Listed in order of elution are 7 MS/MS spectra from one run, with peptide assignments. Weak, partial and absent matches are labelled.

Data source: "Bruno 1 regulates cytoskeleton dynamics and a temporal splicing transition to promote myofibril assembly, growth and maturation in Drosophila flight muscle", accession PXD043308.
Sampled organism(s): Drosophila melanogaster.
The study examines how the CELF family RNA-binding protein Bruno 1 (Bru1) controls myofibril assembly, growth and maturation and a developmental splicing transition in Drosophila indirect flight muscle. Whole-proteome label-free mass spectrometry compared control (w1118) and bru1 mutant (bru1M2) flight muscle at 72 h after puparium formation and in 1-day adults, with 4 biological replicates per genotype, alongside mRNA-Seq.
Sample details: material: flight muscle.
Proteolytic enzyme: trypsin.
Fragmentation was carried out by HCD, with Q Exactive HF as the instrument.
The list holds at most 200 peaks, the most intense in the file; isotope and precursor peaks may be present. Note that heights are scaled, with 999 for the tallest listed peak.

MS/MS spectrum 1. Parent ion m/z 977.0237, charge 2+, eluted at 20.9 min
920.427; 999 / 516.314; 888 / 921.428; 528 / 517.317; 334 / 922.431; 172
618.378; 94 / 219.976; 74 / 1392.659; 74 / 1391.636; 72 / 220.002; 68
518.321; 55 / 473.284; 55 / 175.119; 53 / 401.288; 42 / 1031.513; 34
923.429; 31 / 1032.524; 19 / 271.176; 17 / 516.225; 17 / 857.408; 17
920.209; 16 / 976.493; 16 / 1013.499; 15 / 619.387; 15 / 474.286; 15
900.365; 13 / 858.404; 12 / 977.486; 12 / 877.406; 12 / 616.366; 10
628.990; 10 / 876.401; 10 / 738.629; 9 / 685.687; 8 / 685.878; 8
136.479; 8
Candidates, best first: unknown

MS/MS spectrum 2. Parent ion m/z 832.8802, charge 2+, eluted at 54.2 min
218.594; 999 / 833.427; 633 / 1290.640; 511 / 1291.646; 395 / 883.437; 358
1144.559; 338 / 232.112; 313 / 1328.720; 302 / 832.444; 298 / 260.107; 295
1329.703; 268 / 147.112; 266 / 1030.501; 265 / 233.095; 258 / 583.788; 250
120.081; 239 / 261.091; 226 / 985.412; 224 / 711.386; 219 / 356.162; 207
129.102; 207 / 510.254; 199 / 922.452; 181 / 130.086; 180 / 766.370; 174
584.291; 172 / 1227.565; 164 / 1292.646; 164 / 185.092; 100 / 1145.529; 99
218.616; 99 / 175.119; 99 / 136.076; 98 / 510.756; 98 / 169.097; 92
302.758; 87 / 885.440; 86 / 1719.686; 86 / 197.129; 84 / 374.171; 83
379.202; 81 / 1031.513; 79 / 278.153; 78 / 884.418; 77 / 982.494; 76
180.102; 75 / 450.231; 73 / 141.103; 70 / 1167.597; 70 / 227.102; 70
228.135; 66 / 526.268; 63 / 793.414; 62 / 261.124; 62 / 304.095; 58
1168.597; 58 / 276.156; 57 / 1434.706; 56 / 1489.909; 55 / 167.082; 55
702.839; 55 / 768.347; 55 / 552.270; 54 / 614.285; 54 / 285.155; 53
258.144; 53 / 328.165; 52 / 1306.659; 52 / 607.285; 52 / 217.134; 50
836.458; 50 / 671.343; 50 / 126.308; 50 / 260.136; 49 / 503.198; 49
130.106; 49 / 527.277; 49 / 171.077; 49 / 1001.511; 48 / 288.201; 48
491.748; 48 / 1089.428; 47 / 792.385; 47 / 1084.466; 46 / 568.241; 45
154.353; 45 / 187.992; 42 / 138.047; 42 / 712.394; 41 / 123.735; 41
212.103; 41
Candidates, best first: no peptide assigned

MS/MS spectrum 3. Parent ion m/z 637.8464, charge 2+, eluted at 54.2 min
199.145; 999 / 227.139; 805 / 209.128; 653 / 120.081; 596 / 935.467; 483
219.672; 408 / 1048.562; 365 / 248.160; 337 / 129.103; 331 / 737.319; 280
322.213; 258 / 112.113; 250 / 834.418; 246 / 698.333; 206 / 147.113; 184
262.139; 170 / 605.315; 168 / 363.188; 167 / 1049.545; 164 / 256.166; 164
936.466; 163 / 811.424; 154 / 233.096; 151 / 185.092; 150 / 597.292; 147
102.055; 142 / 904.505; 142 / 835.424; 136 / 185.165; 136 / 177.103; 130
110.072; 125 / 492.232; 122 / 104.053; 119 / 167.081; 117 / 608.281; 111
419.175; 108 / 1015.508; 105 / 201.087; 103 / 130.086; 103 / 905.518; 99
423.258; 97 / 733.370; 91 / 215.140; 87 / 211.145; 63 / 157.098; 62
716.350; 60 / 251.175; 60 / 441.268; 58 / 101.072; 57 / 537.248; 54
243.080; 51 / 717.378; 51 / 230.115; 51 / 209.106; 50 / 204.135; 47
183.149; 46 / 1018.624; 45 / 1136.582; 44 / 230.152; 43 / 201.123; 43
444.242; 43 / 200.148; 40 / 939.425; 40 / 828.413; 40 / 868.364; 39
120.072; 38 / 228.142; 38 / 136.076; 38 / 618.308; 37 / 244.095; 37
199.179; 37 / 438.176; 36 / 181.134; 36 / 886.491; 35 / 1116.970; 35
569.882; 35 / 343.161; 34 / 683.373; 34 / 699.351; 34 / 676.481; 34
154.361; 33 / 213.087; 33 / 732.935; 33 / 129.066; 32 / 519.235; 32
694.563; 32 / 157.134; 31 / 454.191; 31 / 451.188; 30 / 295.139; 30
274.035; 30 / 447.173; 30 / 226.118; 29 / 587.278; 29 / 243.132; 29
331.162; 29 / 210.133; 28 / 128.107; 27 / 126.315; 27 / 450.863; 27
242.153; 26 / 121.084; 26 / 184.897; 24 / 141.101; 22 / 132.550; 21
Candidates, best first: no peptide assigned

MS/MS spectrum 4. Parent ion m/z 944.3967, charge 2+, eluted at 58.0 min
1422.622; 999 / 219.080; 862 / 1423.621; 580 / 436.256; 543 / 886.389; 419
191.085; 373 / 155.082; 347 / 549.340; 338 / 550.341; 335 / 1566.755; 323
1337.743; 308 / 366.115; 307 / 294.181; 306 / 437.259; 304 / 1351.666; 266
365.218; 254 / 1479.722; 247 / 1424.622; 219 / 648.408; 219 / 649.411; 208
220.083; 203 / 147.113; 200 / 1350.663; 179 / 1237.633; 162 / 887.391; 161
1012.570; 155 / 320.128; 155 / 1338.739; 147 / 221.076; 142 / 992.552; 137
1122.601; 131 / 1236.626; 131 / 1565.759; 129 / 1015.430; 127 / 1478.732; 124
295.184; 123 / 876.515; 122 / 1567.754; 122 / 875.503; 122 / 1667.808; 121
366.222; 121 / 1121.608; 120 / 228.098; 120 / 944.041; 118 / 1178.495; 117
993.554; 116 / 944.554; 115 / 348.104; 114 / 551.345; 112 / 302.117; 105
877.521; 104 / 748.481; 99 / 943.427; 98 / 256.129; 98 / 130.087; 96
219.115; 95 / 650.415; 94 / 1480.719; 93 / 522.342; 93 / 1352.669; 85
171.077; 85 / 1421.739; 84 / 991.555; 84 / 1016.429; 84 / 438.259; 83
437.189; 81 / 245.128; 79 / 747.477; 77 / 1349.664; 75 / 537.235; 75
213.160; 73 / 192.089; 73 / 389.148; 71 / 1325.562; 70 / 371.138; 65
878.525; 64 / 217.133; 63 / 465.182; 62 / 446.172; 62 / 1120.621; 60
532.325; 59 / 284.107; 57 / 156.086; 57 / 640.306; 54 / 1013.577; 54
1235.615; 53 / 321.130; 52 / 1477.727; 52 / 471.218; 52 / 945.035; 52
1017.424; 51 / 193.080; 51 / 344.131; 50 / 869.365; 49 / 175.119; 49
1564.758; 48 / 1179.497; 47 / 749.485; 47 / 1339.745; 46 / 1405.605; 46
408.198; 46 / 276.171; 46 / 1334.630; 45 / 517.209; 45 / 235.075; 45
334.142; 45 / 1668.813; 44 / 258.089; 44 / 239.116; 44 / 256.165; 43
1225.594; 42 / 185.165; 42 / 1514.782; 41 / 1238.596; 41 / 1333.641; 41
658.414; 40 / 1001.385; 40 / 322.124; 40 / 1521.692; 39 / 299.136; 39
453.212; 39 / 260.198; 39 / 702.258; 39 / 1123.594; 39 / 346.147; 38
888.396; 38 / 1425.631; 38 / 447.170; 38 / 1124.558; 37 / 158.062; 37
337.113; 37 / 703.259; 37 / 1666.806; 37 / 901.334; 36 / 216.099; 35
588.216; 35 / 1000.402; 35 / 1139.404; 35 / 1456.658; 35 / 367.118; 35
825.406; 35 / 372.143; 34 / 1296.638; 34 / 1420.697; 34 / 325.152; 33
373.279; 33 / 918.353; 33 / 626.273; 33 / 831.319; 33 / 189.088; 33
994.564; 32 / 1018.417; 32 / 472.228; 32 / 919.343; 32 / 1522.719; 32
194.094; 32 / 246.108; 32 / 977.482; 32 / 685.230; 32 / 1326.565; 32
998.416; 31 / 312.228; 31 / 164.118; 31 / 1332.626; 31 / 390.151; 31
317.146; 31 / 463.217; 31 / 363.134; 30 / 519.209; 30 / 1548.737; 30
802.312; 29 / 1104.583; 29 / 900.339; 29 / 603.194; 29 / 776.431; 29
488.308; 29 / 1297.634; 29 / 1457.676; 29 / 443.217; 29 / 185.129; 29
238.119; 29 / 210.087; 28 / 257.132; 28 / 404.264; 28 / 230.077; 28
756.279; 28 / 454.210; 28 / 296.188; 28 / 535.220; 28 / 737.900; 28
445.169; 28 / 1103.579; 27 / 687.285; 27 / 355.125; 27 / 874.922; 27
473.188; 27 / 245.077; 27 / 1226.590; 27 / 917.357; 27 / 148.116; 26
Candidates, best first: not identified

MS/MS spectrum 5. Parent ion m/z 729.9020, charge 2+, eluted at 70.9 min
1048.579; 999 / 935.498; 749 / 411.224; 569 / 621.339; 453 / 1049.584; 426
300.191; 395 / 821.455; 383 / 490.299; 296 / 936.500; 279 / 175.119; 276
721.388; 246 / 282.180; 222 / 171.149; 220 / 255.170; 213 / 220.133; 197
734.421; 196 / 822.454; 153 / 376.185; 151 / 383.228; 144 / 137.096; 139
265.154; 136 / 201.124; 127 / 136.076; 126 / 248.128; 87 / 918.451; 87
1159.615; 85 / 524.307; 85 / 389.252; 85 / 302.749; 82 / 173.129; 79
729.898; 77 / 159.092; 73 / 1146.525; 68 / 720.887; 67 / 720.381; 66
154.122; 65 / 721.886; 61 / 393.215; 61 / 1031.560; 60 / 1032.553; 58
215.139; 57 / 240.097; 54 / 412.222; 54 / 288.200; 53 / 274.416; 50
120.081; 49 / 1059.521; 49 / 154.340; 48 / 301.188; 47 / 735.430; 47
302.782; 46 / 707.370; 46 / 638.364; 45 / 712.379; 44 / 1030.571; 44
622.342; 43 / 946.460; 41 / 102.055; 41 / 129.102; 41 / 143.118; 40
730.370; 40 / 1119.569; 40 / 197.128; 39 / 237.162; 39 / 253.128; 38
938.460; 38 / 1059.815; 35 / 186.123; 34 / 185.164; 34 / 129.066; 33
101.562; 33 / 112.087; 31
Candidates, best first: no confident match

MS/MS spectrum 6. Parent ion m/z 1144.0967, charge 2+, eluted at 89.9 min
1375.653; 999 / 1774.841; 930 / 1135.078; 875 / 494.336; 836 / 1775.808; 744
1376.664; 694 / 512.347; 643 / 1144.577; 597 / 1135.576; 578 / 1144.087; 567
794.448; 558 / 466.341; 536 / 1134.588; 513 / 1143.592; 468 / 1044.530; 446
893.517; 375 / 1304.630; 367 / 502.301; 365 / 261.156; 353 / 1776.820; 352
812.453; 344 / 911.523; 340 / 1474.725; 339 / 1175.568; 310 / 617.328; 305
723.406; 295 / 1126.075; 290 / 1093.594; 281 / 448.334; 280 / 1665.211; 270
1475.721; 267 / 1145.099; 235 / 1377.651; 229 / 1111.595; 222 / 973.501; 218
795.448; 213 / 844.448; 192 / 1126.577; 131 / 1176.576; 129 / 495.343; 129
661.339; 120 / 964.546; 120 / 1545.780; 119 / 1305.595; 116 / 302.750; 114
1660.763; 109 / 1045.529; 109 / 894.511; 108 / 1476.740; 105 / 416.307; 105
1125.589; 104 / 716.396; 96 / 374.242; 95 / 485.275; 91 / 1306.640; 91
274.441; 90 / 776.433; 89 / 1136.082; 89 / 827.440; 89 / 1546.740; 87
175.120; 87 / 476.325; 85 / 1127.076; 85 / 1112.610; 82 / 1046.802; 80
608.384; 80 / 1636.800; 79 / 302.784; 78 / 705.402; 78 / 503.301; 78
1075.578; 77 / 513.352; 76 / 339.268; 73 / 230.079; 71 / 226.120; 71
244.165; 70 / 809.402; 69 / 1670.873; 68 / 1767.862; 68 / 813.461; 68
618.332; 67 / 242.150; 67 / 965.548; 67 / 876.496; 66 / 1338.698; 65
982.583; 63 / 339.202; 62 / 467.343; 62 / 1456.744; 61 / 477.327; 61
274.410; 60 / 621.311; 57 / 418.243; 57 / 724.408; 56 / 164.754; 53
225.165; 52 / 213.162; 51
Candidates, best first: no reliable match

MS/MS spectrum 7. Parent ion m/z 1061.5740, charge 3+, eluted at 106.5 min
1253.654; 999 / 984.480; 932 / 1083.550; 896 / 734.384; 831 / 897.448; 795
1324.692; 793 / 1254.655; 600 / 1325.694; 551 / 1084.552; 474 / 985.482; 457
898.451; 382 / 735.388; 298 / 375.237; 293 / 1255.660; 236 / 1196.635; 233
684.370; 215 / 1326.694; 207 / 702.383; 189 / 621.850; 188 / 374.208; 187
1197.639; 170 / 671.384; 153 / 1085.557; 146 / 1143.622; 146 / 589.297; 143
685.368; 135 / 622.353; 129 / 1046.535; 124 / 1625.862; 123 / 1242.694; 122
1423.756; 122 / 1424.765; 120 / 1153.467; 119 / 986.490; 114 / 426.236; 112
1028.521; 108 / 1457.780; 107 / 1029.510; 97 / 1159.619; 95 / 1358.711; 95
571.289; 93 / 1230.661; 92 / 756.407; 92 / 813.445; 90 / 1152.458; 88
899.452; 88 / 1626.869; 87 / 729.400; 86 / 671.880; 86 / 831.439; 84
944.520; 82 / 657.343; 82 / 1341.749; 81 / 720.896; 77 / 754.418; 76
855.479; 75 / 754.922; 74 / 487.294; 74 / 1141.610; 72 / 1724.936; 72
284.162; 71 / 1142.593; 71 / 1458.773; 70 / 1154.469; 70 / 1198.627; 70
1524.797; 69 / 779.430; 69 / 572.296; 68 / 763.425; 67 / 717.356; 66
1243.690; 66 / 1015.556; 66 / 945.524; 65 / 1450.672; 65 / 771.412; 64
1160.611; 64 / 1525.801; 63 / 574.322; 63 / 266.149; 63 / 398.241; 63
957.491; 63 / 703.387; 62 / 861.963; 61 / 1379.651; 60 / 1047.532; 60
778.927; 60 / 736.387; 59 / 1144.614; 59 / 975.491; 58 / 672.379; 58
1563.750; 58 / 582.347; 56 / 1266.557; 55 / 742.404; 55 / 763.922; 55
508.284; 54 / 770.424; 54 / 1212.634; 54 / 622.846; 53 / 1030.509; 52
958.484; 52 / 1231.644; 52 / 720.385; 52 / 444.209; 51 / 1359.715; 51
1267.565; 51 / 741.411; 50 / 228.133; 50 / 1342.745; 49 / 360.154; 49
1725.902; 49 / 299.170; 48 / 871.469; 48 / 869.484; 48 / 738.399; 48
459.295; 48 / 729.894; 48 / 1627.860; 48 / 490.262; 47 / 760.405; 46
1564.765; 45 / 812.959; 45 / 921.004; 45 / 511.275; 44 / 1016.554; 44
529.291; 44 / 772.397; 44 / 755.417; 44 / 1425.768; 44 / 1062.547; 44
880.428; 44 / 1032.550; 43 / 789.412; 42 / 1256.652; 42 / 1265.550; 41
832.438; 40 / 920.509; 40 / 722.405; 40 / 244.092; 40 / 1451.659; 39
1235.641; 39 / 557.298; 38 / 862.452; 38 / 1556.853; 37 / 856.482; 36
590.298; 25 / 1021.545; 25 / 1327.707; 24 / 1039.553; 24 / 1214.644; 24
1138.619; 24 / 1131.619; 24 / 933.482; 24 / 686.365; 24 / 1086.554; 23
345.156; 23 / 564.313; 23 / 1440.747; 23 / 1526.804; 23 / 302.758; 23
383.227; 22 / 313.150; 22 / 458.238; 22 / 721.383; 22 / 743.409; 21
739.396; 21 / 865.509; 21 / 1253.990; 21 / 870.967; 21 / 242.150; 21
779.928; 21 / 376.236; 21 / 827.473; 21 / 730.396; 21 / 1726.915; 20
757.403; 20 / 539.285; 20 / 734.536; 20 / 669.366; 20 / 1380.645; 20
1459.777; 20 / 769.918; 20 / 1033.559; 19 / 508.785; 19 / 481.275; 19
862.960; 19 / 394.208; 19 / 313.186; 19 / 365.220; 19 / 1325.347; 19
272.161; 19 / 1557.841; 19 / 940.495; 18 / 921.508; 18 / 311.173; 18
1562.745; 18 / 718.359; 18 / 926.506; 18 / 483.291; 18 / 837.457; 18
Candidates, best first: unknown